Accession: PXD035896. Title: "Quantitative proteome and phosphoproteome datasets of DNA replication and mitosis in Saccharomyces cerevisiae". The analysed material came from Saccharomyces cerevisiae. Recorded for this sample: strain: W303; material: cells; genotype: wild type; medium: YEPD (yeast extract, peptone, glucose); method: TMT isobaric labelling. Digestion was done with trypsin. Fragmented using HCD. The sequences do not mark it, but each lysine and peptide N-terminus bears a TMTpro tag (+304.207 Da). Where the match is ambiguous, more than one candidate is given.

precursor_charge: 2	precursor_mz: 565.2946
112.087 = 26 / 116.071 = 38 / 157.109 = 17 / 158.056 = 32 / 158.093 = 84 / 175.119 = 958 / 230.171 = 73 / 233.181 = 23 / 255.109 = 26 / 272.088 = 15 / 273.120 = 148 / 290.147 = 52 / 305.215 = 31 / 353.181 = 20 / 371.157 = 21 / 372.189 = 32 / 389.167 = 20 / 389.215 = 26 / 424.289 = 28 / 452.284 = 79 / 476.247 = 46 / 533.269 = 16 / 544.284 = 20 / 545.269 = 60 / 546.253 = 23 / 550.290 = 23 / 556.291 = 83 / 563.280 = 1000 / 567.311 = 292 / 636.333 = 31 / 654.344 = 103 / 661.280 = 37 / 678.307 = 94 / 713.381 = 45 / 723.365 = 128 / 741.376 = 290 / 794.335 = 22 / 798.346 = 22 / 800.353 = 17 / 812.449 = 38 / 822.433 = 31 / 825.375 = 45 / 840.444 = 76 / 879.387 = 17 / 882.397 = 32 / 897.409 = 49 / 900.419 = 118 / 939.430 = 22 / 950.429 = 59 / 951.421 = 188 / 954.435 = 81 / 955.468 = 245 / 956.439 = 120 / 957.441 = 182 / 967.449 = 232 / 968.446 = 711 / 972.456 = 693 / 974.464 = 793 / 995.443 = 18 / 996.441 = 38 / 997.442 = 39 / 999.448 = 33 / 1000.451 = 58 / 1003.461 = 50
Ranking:
1. FDSSVDR [secure]
Modifications: only the fixed ones | Monoisotopic mass: 1128.5736 Da | Share of listed intensity explained: 51% | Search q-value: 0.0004 | Residues the ladder does not order: none
Matched peaks: y1 (175.119), y2 (290.147), y3 (389.215), y4 (476.247), y5 (563.280), y6 (678.307), b1 (452.284), b2 (567.311), b3 (654.344), b4 (741.376), b5 (840.444), b6 (955.468), y1-H2O (157.109), y1-NH3 (158.093), y2-NH3 (273.120), y3-NH3 (372.189), y5-H2O (545.269), y5-NH3 (546.253), y6-NH3 (661.280), b3-H2O (636.333), b4-H2O (723.365), b5-H2O (822.433), a1 (424.289), a4 (713.381), a5 (812.449), parent-H2O++ (556.291), int DSSV (389.167), imm(R-NH3) (112.087), intact tag (305.215)